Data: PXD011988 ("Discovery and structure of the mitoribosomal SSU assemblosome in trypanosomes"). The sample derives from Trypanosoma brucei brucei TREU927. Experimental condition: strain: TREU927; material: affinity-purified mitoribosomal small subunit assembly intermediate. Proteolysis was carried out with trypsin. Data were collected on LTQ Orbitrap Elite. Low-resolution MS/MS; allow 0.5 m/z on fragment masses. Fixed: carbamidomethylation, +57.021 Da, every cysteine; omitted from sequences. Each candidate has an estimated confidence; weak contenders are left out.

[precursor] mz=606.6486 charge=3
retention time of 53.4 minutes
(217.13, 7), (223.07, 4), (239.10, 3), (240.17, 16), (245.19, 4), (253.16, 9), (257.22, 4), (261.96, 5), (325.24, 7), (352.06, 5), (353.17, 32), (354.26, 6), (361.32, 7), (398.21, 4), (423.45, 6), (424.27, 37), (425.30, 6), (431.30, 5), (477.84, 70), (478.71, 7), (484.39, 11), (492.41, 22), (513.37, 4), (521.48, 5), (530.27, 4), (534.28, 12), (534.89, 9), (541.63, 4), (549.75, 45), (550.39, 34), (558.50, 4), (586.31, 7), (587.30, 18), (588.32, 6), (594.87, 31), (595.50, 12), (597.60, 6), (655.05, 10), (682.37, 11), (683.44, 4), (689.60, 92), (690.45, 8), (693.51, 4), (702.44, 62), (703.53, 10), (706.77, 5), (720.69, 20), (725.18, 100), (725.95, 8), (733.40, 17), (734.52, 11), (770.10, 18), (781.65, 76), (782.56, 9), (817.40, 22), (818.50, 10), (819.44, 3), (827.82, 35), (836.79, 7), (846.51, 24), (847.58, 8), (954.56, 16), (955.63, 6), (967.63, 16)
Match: QQLAYFLHDPLMVDK
P(correct): 0.99
Other possibilities: none found
Modifications: none | Elemental formula: C84H128N20O23S | Theoretical neutral mass: 1816.9182 Da | Explained intensity: 64% | Source protein: 50S ribosomal protein L17, putative (Tb08.11J15.1100, Q57YI7) | Protein positions: 113-127 | Neutral mass: 1816.924 Da | Order taken from the database: Y5-F6, P10-M12, V13-K15
Identified fragments: 239.10 (b2-H2O), 240.17 (b2-NH3), 245.19 (y2-NH3), 257.22 (b2), 353.17 (b3-NH3), 354.26 (b3-NH3 M+1), 361.32 (y3), 477.84 (y8^2+), 492.41 (y4 or b8-H2O^2+), 534.28 (y9^2+), 586.31 (b5-H2O), 587.30 (b5-NH3 or y5-H2O), 655.05 (b11-H2O^2+), 689.60 (y11^2+), 702.44 (y6), 703.53 (y6 M+1), 720.69 (b12-H2O^2+), 725.18 (y12^2+), 733.40 (b6-H2O), 770.10 (b13-H2O^2+), 781.65 (y13^2+), 817.40 (y7), 818.50 (y7 M+1), 846.51 (b7-H2O), 847.58 (b7-H2O M+1), 954.56 (y8), 955.63 (y8 M+1)